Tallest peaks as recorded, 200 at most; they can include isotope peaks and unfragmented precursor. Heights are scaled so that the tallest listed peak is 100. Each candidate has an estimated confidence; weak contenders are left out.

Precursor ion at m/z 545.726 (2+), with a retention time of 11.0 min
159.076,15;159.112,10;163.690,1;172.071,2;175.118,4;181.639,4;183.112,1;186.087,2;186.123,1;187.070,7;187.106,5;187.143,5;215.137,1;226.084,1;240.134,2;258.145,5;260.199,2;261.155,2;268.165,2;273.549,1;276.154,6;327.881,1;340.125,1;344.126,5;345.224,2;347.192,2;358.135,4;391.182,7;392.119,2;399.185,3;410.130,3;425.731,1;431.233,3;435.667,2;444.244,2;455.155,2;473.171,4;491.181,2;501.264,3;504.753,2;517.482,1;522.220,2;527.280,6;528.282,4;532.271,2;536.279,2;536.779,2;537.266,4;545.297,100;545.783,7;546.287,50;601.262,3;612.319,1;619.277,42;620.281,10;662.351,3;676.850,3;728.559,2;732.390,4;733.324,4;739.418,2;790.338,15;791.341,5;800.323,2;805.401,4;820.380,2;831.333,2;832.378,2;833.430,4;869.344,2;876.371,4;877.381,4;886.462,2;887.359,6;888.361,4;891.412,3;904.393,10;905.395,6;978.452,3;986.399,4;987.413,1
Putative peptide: DANGNPMDEK 0.99
PTMs: none | Calculated monoisotopic mass: 1089.4397 Da | Cleavages seen: 7 of 9 | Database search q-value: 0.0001 | Protein: Alpha-1,3-mannosyltransferase MNN1 (MNN1, P39106) | Organism: Saccharomyces cerevisiae | Precursor neutral mass: 1089.437 Da
Assigned peaks:
y5	619.277
y7	790.338
a2	159.076
y5 13C	620.281
y8	904.393
b2	187.070
y3	391.182
y2	276.154
y8-NH3	887.359
y8 13C	905.395
y2-H2O	258.145
y7 13C	791.341
int PMD	344.126
b4	358.135
y6	733.324
int PMDE	473.171
y8-NH3 13C	888.361
y5-H2O	601.262
int NG	172.071
y4	522.220
int AN	186.087
b5-NH3	455.155
b4-H2O	340.125

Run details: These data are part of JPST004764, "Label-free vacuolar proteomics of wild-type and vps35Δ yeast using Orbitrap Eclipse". The sample under study is from Saccharomyces cerevisiae. Sample conditions: strain: BY4741; material: isolated vacuoles; genotype: vps35 deletion; time: stationary phase. The proteins underwent trypsin digestion. Instrument = Orbitrap Eclipse; fragmentation = HCD.